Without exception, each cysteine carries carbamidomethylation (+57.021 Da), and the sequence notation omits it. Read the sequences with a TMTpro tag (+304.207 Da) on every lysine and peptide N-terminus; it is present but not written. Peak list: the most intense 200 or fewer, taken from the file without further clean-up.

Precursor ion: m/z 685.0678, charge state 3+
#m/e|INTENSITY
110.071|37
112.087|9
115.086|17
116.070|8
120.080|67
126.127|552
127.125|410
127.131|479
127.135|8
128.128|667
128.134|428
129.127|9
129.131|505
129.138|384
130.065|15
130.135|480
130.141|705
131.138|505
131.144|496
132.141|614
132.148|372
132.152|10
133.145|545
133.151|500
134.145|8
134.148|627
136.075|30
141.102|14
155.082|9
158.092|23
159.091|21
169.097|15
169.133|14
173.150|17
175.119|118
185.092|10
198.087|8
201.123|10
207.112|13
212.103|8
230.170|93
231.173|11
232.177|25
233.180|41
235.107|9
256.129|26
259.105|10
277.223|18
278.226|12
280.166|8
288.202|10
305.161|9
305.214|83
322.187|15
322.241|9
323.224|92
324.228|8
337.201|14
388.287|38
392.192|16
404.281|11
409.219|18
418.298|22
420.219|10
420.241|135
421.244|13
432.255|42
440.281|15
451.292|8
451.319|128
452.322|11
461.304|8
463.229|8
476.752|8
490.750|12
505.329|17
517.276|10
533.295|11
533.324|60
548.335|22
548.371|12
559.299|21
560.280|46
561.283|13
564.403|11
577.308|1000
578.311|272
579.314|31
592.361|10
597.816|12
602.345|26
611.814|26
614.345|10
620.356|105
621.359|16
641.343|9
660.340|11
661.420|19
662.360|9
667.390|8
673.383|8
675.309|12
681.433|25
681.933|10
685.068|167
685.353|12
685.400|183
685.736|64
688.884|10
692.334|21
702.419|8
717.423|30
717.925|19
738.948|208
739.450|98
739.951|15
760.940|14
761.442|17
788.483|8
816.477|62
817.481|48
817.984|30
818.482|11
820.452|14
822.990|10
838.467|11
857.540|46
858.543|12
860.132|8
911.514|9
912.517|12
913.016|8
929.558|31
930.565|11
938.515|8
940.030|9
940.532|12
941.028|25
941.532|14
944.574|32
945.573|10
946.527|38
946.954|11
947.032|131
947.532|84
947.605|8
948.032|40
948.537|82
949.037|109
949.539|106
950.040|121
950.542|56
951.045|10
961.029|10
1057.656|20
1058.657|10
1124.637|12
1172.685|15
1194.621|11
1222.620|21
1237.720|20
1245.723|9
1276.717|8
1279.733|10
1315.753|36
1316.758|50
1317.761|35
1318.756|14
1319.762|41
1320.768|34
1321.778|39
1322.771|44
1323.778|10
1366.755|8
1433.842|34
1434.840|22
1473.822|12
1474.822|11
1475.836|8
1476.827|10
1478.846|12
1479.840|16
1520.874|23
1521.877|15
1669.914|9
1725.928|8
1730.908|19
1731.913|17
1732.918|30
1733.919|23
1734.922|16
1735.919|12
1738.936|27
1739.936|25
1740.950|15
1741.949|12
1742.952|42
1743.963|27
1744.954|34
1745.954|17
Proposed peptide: DISPVLKDPASFR
Probability correct: 0.99
Close rivals: -
Elemental formula: C81[13C]14H155N19[15N]4O26; Calculated mass: 2052.1865 Da; Explained intensity: 82%; Bonds covered: 10 of 12; Source protein: Adenine phosphoribosyltransferase (APRT, P07741); Species: Homo sapiens; Precursor neutral mass: 2052.182 Da; Order not shown by the fragments: P4-V5, P9-A10
Fragment assignments:
y1	175.119
y2	322.187
y3	409.219
y5	577.308
y6	692.334
y7	1124.637
y8	1237.720
y10	1433.842
y10++	717.423
y11	1520.874
y11++	760.940
b1	420.241
b2	533.324
b3	620.356
b5	816.477
b6	929.558
b7++	681.433
b8++	738.948
b10++	822.990
y1-NH3	158.092
y2-NH3	305.161
y3-NH3	392.192
y4-NH3	463.229
y5-H2O	559.299
y5-NH3	560.280
y6-NH3	675.309
y9-NH3	1319.762
b3-H2O	602.345
a2	505.329
a3	592.361
a5	788.483
parent+++	685.068
int(PA-CO)	141.102
int(PA)	169.097
int(SP)	185.092
int(IS)	201.123
int(SF-CO)	207.112
int(SF)	235.107
int(PAS)	256.129
int(KD)	548.335
int(LKD)	661.420
int(PVLKD)	857.540
imm R-NH3	112.087
imm F	120.080
whole tag	305.214
reporter ion	126.127
reporter ion	127.125
reporter ion	127.131
reporter ion	127.135
reporter ion	128.128
reporter ion	128.134
reporter ion	129.127
reporter ion	129.131
reporter ion	129.138
reporter ion	130.135
reporter ion	130.141
reporter ion	131.138
reporter ion	131.144
reporter ion	132.141
reporter ion	132.148
reporter ion	132.152
reporter ion	133.145
reporter ion	133.151
reporter ion	134.145
reporter ion	134.148
b1 isotope	421.244
y5-NH3 isotope	561.283
y5 isotope	578.311
y5 2nd isotope	579.314
b3 isotope	621.359
b7++ isotope	681.933
parent+++ isotope	685.400
parent+++ 2nd isotope	685.736
y10++ isotope	717.925
b8++ isotope	739.450
b8++ 2nd isotope	739.951
y11++ isotope	761.442
b5 isotope	817.481
b5 2nd isotope	818.482
int(PVLKD) isotope	858.543
b6 isotope	930.565
y9-NH3 isotope	1320.768
y9-NH3 2nd isotope	1321.778
y9-NH3 3rd isotope	1322.771
y10 isotope	1434.840
y11 isotope	1521.877

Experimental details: Source species: Homo sapiens. Digest: trypsin. Instrument: Orbitrap Exploris 480; fragmentation: HCD.